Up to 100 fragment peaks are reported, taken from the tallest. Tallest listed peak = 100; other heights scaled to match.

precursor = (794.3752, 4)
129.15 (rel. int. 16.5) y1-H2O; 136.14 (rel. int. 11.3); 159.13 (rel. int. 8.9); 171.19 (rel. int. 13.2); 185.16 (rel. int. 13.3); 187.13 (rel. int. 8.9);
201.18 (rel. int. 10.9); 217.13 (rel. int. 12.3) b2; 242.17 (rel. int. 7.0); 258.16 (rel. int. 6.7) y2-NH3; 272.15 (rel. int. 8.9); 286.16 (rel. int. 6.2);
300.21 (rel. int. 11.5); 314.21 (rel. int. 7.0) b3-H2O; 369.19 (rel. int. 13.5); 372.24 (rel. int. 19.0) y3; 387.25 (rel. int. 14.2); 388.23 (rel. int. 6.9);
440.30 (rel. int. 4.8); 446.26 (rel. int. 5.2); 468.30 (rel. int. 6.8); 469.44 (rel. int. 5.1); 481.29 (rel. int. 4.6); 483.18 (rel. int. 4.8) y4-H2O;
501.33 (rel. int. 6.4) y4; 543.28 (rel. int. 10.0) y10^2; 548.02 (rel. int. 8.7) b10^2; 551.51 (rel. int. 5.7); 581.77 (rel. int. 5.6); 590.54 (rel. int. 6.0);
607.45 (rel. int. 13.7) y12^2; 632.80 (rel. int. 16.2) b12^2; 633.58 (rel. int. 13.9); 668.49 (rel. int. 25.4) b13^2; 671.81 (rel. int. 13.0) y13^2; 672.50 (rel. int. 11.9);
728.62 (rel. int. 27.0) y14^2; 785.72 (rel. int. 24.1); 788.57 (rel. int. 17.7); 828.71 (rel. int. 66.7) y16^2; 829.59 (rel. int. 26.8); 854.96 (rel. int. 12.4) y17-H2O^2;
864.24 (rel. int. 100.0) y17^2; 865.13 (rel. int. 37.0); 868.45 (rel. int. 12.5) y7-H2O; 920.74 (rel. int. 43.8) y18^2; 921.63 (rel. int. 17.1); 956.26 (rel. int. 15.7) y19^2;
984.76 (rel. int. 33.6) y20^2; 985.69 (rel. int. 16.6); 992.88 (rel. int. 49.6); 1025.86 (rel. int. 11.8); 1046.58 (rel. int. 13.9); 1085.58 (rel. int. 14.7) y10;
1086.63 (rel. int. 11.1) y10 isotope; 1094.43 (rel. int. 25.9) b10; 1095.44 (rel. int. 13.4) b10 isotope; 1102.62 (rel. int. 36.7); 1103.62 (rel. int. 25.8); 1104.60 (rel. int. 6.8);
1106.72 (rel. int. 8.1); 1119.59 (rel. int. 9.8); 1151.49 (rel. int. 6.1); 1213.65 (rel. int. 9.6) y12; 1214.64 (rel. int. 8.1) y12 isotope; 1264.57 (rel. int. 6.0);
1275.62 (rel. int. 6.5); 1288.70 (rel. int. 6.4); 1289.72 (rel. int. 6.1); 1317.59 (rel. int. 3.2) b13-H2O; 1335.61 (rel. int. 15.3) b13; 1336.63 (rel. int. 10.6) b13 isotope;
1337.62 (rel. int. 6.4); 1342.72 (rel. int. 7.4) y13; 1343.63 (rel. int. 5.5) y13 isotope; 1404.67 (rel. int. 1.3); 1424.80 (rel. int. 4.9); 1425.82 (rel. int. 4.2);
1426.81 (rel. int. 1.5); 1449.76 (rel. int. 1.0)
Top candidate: SEDSTKDDTDLGALAAEIEGAGAAKEQEPQK
Confidence: high
Chemical formula: C130H212N36O56
Explained intensity: 52%
Bond coverage: 13 of 30
Source protein: Eukaryotic translation initiation factor 5B (Eif5b, Q05D44)
Residues: 9-39
Measured neutral mass: 3173.472 Da
Order taken from the database: S1-E2, D3-D10, A16-E17, G20-A21, G22-Q27, P29-K31

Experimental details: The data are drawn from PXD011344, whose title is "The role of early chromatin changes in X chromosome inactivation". The specimen is from Mus musculus. The study examines the order of chromatin and transcription changes during X chromosome loss of activity, induced by doxycycline-driven Xist expression in female mouse embryonic stem cells. To find HDAC3 interaction partners, anti-FLAG immunoprecipitations from endogenously 3xFLAG-tagged HDAC3 cells were compared with untagged parental cells by label-free mass spectrometry, in five replicates each. Recorded for this sample: strain: TX1072 female embryonic stem cell line or derived clone; material: embryonic stem cell nuclear extract; extract: anti-FLAG immunoprecipitation, on-bead digest. The digestion used trypsin. Fragmentation: HCD; instrument: Orbitrap Fusion. Fragment m/z values are accurate only to about 0.5.